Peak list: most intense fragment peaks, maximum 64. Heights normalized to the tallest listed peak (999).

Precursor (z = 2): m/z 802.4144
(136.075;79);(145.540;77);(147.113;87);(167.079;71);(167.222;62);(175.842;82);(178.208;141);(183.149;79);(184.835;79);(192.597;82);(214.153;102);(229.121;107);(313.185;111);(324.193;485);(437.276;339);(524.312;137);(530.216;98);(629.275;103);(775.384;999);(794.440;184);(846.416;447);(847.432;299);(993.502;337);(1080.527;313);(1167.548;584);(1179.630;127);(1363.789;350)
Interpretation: [Glu->pyro-Glu]-EVLLSSFAPSSEEVK (70%); alternatively none of these (30%)
Fragment assignments:
147.113 y1
775.384 y7
846.416 y8
993.502 y9
1080.527 y10
1167.548 y11
324.193 b3
437.276 b4
524.312 b5
229.121 internal EV

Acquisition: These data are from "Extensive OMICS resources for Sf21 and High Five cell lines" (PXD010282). Species in the dataset: Spodoptera frugiperda and Trichoplusia ni. Conditions of this sample: strain: High Five; material: cells; extract: tryptic peptides, high pH reversed-phase prefractionated; method: MaxQuant Andromeda peak list, HCD FTMS. Digested with trypsin. Peaks come from MaxQuant's processed lists, in which most multiply charged fragments are given as 1+.